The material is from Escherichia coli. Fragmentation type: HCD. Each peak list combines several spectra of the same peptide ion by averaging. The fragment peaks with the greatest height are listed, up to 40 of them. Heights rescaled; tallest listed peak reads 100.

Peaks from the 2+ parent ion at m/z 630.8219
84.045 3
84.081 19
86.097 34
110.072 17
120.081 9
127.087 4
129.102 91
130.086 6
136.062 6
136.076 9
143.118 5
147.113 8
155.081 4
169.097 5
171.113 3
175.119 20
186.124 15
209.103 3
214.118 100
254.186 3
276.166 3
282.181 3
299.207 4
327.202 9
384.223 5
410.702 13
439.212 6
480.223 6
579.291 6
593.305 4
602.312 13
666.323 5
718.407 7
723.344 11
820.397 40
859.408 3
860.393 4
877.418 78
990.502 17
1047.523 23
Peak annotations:
86.097 → immonium L/I
127.087 → internal-GP-CO
129.102 → a(1)
143.118 → internal-GI-CO
155.081 → internal-GP
171.113 → internal-GI
175.119 → y(1)
186.124 → a(2)
214.118 → b(2)
276.166 → y(2)
299.207 → a(3)
327.202 → b(3)
384.223 → b(4)
439.212 → y(8)++
480.223 → y(4)
579.291 → y(5)
723.344 → y(6)
859.408 → y(8)-H2O
860.393 → y(8)-NH3
877.418 → y(8)
1047.523 → y(10)
Best match: (cam)-VGIGPGS(cam)VCTTR (high)
Modified residues: carbamidomethylation on the N-terminus and carbamidomethylation on S7
Chemical formula: C51H89N17O18S
Explained intensity: 69%
Backbone bonds with an ion: 8 of 11
Protein match: GMP reductase (guaC, P60560)
Residues: 178-189
Species: Escherichia coli